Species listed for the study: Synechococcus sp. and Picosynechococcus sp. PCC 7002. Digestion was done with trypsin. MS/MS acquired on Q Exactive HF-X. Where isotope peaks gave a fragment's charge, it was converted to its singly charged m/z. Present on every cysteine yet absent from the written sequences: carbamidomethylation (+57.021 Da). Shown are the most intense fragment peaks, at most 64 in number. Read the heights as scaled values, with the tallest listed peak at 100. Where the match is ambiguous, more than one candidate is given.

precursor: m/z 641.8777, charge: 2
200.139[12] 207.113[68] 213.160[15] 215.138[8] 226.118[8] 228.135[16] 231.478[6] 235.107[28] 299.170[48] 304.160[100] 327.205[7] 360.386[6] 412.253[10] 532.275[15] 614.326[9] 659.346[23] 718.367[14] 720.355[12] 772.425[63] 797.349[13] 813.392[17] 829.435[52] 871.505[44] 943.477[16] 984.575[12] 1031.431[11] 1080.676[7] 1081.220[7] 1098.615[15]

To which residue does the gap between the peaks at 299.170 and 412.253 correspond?
With a residue mass of 113.084, leucine or isoleucine (L/I) matches the gap of 113.083.

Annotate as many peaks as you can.
200.139 int(LN-CO); 213.160 int(LV); 228.135 int(LN); 299.170 b3; 304.160 y2; 412.253 b4; 659.346 y5; 772.425 y6; 871.505 y7; 984.575 y8; 1098.615 y9

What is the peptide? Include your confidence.
ALNLVLNQIER (99%)

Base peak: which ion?
The peak at m/z 304.160 is y2: the last 2 residues (ER), charge 1+.

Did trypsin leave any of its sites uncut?
No, none.

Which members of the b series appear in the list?
b3 and b4.

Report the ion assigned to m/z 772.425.
The peak at m/z 772.425 is assigned to y6, which represents the last 6 residues (LNQIER), charge 1+.